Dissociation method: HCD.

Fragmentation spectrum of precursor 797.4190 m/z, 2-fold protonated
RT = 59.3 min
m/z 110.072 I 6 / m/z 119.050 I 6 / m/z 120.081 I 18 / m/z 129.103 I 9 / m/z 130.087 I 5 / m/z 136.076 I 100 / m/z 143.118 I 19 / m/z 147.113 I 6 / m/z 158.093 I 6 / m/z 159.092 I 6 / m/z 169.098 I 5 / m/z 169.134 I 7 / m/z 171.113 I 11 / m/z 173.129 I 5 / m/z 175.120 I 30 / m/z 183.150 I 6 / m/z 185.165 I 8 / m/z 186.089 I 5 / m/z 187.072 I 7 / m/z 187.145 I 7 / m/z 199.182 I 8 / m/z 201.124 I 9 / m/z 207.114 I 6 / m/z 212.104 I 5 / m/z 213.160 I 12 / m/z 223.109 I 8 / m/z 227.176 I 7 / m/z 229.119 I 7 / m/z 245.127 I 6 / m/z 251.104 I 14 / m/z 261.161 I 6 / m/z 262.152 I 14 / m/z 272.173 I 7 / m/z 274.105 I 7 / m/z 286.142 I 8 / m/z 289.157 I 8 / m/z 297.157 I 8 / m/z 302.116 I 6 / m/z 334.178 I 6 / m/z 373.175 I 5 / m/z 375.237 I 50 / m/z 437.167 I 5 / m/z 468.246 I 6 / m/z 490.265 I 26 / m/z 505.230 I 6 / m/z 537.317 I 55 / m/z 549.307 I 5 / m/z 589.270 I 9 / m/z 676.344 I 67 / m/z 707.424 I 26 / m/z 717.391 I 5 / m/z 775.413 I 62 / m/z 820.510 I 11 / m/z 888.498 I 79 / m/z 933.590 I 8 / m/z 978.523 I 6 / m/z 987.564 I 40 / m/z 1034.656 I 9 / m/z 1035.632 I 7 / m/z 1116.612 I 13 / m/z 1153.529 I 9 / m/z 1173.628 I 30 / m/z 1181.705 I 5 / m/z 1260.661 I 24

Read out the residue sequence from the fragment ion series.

The neutral mass is 1592.823 Da for the 2+ precursor at m/z 797.4190.

y ions: C-terminus first, starting mass water plus a proton (19.018):
y1 175.120: +156.102 = R
y2 262.152: +87.032 = S
y3 375.237: +113.085 = L/I
y4 490.265: +115.028 = D
y5 676.344: +186.079 = W
y6 775.413: +99.069 = V
y7 888.498: +113.085 = L/I
y8 987.564: +99.066 = V
y9 1116.612: +129.048 = E
y10 1173.628: +57.016 = G
y11 1260.661: +87.033 = S
From the end of the y ladder to the whole peptide (MH+): 333.17 = residues not identified by this step

The b ions, taken from the N-terminus, build up from a proton (1.007):
b2 171.113: +170.106 = a gap (could be A + V, or G + L/I, in either order)
b3 334.178: +163.065 = Y

What the steps support is <170.106>YSGEVLVWDLSR; they leave the rest open. L stands for leucine or isoleucine, which have the same mass.

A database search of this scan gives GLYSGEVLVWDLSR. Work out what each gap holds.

The gap of 170.106 is GL, calculated 170.106.
Its calculated mass is 1592.820 Da, and the precursor gives 1592.823.

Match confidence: confident, 99%
Ions assigned: 136.076: imm(Y); 143.118: a2; 158.093: y1-NH3; 159.092: imm(W); 171.113: b2; 173.129: internal-LS-CO; 175.120: y1; 185.165: internal-VL-CO; 187.072: internal-GE; 201.124: internal-LS; 213.160: internal-VL; 223.109: internal-YS-CO; 229.119: internal-EV; 245.127: y2-NH3; 251.104: internal-YS; 262.152: y2; 274.105: internal-SGE; 286.142: internal-GEV; 302.116: internal-WD; 334.178: b3; 373.175: internal-SGEV; 375.237: y3; 437.167: internal-YSGE; 490.265: y4; 589.270: b6-H2O; 676.344: y5; 775.413: y6; 888.498: y7; 987.564: y8; 1116.612: y9; 1173.628: y10; 1260.661: y11